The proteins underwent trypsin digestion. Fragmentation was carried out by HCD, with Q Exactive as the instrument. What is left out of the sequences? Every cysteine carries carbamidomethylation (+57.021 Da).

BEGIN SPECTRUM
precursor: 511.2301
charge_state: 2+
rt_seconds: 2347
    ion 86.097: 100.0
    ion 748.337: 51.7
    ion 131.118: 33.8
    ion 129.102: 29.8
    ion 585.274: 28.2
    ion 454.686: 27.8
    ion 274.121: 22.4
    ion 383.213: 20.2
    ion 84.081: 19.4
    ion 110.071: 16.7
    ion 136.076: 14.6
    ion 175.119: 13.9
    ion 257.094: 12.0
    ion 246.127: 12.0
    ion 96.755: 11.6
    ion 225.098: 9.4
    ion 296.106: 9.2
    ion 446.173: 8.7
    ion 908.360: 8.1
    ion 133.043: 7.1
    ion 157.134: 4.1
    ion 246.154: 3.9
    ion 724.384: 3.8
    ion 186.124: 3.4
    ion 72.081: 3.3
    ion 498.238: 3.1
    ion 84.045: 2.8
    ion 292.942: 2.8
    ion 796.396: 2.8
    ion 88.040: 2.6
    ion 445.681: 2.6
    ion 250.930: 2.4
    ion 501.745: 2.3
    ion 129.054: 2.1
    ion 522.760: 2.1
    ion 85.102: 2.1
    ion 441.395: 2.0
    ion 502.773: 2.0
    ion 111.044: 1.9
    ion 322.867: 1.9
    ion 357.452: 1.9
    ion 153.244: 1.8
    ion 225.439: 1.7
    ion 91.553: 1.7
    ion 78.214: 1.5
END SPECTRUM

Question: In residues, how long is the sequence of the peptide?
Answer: The peptide is 8 residues long.

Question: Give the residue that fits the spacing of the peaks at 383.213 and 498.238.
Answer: The spacing comes out at 115.025. That corresponds to aspartate (D), residue mass 115.027.

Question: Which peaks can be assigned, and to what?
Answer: 86.10 = Imm-L/I, 88.04 = Imm-D, 110.07 = Imm-H, 133.04 = Imm-C(cam), 136.08 = Imm-Y, 175.12 = y1+, 246.13 = a2+, 246.15 = y2+, 274.12 = b2+, 383.21 = y3+, 445.68 = y7-H2O++, 446.17 = y7-NH3++, 454.69 = y7++, 498.24 = y4+, 585.27 = y5+, 748.34 = y6+, 908.36 = y7+

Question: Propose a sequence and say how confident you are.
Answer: {"ICYSDHAR": "confident, 99%"}

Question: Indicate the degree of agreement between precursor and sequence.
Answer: The calculated value is m/z 511.2296, and the resulting error is +0.9 ppm.

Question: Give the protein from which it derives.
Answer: Gamma-butyrobetaine dioxygenase (TRIADDRAFT_25346, B3RYG1, Trichoplax adhaerens), residues 335 to 342.

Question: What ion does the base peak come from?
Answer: The annotation at m/z 86.097 is Imm-L/I, which stands for the immonium ion of leucine or isoleucine.